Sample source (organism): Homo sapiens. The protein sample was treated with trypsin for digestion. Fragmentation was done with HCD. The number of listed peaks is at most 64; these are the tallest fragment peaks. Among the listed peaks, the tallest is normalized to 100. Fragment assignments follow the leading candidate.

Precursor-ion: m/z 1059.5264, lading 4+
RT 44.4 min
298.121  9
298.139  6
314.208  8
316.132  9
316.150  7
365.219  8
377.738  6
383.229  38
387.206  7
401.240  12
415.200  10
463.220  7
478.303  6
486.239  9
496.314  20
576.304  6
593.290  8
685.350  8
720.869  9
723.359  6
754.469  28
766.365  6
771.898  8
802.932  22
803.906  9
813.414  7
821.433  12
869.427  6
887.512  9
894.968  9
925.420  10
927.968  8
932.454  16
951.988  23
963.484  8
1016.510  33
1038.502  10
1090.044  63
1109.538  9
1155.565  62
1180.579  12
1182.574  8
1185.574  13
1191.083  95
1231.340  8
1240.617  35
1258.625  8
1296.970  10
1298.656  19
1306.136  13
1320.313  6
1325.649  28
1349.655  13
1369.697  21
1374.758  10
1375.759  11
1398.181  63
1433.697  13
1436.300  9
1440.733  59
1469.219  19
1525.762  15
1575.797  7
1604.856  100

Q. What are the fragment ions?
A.
1191.083 y20(2+)
1090.044 y18(2+)
1398.181 y24(2+)
1155.565 y19(2+)
1440.733 b13
1240.617 y21(2+)
1016.510 y17(2+)
1325.649 y35(3+)
754.469 y6
951.988 y16(2+)
1369.697 b12
1469.219 y26(2+)
1298.656 b11
932.454 y24(3+)
1525.762 y27(2+)
1349.655 y23(2+)
1433.697 y25(2+)
1185.574 b10
1306.136 y22(2+)
821.433 y14(2+)
415.200 int PSMV
316.132 int PSM
803.906 b15-H2O(2+)
298.121 int PSM-H2O
894.968 y15(2+)
720.869 b13(2+)
486.239 int PSMVA
1182.574 y20-NH3(2+)
593.290 b10(2+)
685.350 b12(2+)
771.898 y13(2+)
927.968 b17(2+)
963.484 b18(2+)
316.150 int LSD
463.220 b4
869.427 b16-H2O(2+)
377.738 y6(2+)
298.139 int LSD-H2O
576.304 b5

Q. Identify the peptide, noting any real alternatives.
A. FLSDLVNC(cam)HVIAAPSMVAMFENFVSVTQEEDVPQVRR
Conf.: 99%